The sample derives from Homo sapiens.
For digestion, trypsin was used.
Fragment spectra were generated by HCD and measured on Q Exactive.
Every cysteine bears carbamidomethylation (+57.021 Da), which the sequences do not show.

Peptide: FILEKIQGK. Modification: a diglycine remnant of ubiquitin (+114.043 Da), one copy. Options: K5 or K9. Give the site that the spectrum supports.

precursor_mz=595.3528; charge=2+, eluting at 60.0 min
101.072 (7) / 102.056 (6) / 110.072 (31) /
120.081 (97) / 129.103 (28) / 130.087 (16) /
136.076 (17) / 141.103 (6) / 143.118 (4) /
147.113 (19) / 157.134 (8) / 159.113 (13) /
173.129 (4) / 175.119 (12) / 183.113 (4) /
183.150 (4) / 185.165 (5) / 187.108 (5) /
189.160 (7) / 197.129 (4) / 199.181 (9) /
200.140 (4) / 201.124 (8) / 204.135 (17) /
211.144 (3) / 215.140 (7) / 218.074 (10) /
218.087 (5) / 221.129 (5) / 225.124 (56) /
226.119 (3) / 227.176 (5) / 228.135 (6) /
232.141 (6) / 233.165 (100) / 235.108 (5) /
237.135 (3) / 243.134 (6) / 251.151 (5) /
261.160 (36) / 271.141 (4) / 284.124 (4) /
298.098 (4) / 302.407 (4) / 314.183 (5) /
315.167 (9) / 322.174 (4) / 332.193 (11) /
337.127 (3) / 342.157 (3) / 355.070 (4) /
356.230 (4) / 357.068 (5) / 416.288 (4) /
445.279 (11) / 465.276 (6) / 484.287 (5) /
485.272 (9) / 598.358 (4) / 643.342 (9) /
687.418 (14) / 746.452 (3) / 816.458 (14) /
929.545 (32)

The site that agrees with y1 at 147.113, y2 at 204.135 and y4 at 445.279 is K5 and not K9. The modification is on K5: FILEK[GG]IQGK.

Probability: 0.99
Ions assigned: 101.072 -> Q immonium | 102.056 -> E immonium | 120.081 -> F immonium | 129.103 -> y1-H2O | 130.087 -> y1-NH3 | 147.113 -> y1 | 187.108 -> y2-NH3 | 199.181 -> internal-IL-CO | 204.135 -> y2 | 215.140 -> internal-LE-CO | 225.124 -> internal-LE-H2O | 227.176 -> internal-IL | 233.165 -> a2 | 243.134 -> internal-LE | 261.160 -> b2 | 314.183 -> y3-H2O | 315.167 -> y3-NH3 | 332.193 -> y3 | 356.230 -> b3-H2O | 445.279 -> y4 | 465.276 -> y7 2+ | 484.287 -> internal-K[GG]IQ | 485.272 -> b4-H2O | 598.358 -> internal-ILEK[GG] | 687.418 -> y5 | 816.458 -> y6 | 929.545 -> y7